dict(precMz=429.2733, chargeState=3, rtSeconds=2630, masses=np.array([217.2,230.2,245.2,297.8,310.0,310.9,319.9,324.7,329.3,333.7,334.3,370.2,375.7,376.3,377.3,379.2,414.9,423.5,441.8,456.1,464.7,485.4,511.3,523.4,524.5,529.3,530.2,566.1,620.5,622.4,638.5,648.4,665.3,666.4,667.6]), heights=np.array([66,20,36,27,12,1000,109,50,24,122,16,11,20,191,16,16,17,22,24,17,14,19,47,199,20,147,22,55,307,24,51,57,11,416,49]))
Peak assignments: y(1) (376.3), y(2) (523.4), y(3) (620.5), y(3) 2+ (310.9), y(6) 3+ (319.9), b(1) (329.3), b(3) (529.3), b(4) (666.4), b(4) 2+ (333.7), b(3)-H2O (511.3), b(4)-H2O (648.4), b(4)-H2O 2+ (324.7), y(1) iso1 (377.3), y(2) iso1 (524.5), b(3) iso1 (530.2), b(4) iso1 (667.6)
Possible peptides:
  [+229.1629]-VVTHPFK[+229.1629], firm, 99%
PTMs: a TMT 6/10/11-plex tag on the N-terminus and a TMT 6/10/11-plex tag on K7; Formula: C56[13C]8H102N12[15N]2O13; Calculated mass: 1284.7960 Da; Mass error: +1.6 ppm; Intensity explained: 85%; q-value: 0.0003; Protein match: NADPH oxidase 2 (CYBB, P04839); Stretches of unproven order: V2-T3

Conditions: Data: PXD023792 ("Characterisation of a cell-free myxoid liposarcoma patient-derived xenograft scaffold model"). The analysed material came from Homo sapiens. Proteins were subjected to digestion with trypsin. Fragmentation by CID; spectra measured on Orbitrap Fusion. Fragment m/z values are accurate only to about 0.5.